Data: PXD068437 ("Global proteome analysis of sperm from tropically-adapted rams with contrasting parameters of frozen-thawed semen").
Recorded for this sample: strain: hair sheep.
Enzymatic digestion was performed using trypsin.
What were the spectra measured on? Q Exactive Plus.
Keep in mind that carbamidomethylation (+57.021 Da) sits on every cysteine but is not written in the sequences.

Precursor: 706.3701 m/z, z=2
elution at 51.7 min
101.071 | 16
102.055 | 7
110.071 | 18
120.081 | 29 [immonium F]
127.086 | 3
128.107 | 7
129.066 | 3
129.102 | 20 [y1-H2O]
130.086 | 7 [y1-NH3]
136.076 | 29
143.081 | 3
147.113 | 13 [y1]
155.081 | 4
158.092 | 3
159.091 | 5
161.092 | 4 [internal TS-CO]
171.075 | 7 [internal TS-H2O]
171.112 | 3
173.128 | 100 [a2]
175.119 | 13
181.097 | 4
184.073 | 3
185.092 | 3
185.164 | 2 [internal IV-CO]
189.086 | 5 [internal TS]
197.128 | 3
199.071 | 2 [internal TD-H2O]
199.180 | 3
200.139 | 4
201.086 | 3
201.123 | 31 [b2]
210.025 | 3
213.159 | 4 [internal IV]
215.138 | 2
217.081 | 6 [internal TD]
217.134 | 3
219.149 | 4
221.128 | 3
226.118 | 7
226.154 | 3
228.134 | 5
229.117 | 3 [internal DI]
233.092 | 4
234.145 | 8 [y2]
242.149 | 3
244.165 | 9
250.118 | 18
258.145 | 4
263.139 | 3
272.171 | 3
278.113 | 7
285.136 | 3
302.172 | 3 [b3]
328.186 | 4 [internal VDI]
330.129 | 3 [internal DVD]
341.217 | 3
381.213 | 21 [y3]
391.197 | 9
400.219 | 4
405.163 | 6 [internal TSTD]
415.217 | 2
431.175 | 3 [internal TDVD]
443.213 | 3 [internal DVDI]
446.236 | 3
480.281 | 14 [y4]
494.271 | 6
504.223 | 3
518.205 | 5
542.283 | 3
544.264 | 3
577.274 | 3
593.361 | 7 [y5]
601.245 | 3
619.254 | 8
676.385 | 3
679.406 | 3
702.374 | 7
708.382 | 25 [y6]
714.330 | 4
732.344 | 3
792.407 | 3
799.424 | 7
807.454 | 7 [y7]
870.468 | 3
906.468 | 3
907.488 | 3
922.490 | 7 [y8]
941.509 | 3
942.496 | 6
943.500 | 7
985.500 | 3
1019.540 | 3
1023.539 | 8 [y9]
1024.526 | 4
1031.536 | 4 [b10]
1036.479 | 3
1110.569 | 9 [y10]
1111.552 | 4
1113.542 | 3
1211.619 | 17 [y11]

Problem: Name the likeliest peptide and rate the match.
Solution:
1) TVTSTDVDIVFSK: confident, 99%

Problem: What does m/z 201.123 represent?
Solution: The peak at m/z 201.123 comes from b2, that is, the first 2 residues (TV), charge 1+.

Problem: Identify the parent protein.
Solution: Tubulin polymerization promoting protein family member 2 (TPPP2, A0AC11EGC5), residues 110 to 122; number of other genes with the same peptide: 1.

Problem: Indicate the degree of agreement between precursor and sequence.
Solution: From the calculated m/z, 706.3694, an error of +1.0 ppm follows.